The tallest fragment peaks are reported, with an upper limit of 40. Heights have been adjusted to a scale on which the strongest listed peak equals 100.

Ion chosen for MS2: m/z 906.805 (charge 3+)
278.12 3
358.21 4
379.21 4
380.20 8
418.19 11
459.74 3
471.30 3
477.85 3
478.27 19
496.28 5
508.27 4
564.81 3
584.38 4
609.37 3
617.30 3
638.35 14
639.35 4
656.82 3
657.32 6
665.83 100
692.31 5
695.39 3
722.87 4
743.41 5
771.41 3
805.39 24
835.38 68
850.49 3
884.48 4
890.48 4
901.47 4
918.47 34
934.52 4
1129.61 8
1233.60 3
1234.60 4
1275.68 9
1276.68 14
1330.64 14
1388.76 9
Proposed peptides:
  FELC(pam)QLLPLFLPPTTVPPEC(pam)YR, probability 90%
Modifications: propionamide on C4 and propionamide on C20; Elemental formula: C128H196N28O33S2; Theoretical neutral mass: 2717.3961 Da; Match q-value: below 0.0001; From protein: Neurochondrin (NCDN, Q9UBB6); Position in protein: 238-259; Stretches of unproven order: F1-Q5, P8-F10, P13-V16, P17-R22
Labelled peaks: 665.83 = y11²⁺, 835.38 = y6, 918.47 = b7, 805.39 = b6, 1330.64 = y11, 418.19 = y6²⁺, 1388.76 = b11, 1275.68 = b10, 657.32 = y11-NH3²⁺, 496.28 = PPTTV internal, 692.31 = b5, 890.48 = a7, 358.21 = PLF internal, 1234.60 = y10+i, 1233.60 = y10, 617.30 = y10²⁺, 656.82 = y11-H2O²⁺, 471.30 = LPLF internal

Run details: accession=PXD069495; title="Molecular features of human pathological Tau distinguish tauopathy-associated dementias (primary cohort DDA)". The sample was prepared from Homo sapiens. Recorded for this sample: material: cerebral cortex; clinical group: chronic traumatic encephalopathy; extract: sarkosyl-insoluble fraction. The protease used was trypsin. Instrument used: timsTOF Pro.